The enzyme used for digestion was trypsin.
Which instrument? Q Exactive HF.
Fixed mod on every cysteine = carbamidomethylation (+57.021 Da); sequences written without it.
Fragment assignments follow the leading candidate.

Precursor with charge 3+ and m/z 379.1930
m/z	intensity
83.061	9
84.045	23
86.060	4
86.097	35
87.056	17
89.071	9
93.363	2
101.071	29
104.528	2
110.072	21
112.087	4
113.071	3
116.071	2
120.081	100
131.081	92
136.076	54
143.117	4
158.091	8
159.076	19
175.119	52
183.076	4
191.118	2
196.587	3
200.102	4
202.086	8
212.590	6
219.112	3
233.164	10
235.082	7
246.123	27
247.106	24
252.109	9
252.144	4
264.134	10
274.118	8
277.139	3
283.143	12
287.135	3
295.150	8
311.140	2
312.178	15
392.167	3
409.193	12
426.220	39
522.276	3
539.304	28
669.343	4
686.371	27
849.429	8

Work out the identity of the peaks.
175.119  y1
312.178  y2
426.220  y3
539.304  y4
686.371  y5
849.429  y6
159.076  b2
287.135  b3
158.091  y1-NH3
295.150  y2-NH3
409.193  y3-NH3
522.276  y4-NH3
669.343  y5-NH3
131.081  a2
200.102  int. AQ
252.109  int. NH
283.143  int. YF-CO
311.140  int. YF
84.045  imm(Q-NH3)
86.097  imm(L/I)
87.056  imm(N)
101.071  imm(Q)
110.072  imm(H)
112.087  imm(R-NH3)
120.081  imm(F)
136.076  imm(Y)

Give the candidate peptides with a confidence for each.
- SAQYFINHR	confident

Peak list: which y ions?
y1, y2, y3, y4, y5 and y6.